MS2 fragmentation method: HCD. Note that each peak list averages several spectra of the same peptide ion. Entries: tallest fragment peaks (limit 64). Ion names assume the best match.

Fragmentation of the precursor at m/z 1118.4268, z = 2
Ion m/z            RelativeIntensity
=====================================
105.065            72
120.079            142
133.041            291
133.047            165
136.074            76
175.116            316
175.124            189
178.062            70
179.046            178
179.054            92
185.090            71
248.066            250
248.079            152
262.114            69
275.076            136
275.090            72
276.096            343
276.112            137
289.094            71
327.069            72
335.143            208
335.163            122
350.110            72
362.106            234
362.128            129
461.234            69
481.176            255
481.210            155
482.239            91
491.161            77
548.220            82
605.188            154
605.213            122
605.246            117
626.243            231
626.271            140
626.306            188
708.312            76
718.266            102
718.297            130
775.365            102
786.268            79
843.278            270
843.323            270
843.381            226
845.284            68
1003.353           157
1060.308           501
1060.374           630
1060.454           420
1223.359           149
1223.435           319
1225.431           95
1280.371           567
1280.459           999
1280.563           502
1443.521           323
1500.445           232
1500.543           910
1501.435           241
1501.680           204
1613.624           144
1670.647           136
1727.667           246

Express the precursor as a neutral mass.
Using (m/z − 1.00728) × 2, the mass is 2234.839 Da.

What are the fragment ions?
imm(F) 120.08, imm(C(cam)) 133.04, imm(Y) 136.07, y(1) 175.12, int GGF 262.11, int C(+57.02)GG 275.08, b(7)-18 605.21, y(5) 626.27, b(8)-18 718.30, y(7) 843.32, y(8) 1003.35, y(9) 1060.37, y(10) 1223.44, y(11) 1280.46, y(12) 1443.52, y(13) 1500.54, y(14) 1613.62, y(15) 1670.65, y(16) 1727.67

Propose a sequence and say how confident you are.
SC(+57.02)GGFGGLGYGYGC(+57.02)GC(+57.02)GSFC(+57.02)R, 99%

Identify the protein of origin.
Keratin-associated protein 19-1 (KRTAP19-1, Q8IUB9), residues 14 to 34.

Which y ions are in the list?
y1, y5, y7, y8, y9, y10, y11, y12, y13, y14, y15 and y16.

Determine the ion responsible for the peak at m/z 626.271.
The peak at m/z 626.271 comes from y(5), that is, the last 5 residues (GSFCR), charge 1+.